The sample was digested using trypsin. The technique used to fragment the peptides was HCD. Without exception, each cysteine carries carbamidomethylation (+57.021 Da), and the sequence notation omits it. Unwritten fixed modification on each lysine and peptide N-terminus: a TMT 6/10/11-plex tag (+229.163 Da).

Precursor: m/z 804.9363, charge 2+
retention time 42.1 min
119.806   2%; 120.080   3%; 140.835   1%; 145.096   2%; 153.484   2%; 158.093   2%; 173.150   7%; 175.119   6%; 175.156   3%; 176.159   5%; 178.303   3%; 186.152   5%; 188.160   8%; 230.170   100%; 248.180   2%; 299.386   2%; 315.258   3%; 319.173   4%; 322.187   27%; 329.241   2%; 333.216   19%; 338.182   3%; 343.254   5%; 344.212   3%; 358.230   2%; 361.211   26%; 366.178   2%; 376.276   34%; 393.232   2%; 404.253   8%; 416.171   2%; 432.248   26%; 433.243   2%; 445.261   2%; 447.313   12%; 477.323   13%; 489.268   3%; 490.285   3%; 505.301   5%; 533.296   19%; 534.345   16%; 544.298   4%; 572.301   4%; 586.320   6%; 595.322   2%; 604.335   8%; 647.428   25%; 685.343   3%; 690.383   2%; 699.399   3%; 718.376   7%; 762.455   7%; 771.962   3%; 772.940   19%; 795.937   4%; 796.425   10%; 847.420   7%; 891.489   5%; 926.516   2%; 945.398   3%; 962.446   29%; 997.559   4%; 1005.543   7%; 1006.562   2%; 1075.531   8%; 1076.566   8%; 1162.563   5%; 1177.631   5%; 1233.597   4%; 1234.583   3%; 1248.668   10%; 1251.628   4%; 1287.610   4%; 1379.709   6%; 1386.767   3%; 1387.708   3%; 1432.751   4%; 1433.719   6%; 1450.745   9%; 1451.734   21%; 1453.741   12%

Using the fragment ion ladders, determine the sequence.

The neutral mass of the precursor (m/z 804.9363, 2+) is 1607.858 Da.

y ions: C-terminus first, starting mass water plus a proton (19.018):
y1 376.276: +357.258 = K(+229.16)
y2 447.313: +71.037 = A
y3 534.345: +87.032 = S
y4 647.428: +113.083 = L/I
y5 762.455: +115.027 = D
y7 1005.543: +243.088 = a mass that would fit D + Q, or E + N, or G + W
y9 1177.631: +172.088 = a mass that would fit A + T
y10 1248.668: +71.037 = A
What is left from the last y ion to MH+: 360.20 = M with the terminal +229.16

The b ions, taken from the N-terminus, build up from a proton (1.007):
b1 361.211: +360.204 = M with the terminal +229.16
b2 432.248: +71.037 = A
b3 533.296: +101.048 = T
b4 604.335: +71.039 = A
b5 718.376: +114.041 = N
b6 847.420: +129.044 = E
b7 962.446: +115.026 = D
b8 1075.531: +113.085 = L/I
b9 1162.563: +87.032 = S
b10 1233.597: +71.034 = A
Taking water and the last b ion from MH+ leaves 357.26 = K(+229.16)

Peptide matched to the spectrum: MATANEDLSAK, computed mass 1607.859 Da. Note that the steps do not separate L from I.

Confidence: 0.99
Ions assigned: 230.170 cleaved tag; 376.276 y1+; 962.446 b7+; 361.211 b1+; 432.248 b2+; 647.428 y4+; 333.216 a1+; 533.296 b3+; 534.345 y3+; 447.313 y2+; 1248.668 y10+; 796.425 p-NH3++; 1075.531 b8+; 604.335 b4+; 404.253 a2+; 847.420 b6+; 762.455 y5+; 1005.543 y7+; 718.376 b5+; 586.320 b4-H2O+; 1162.563 b9+; 1177.631 y9+; 505.301 a3+; 795.937 p-H2O++; 1233.597 b10+; 690.383 a5+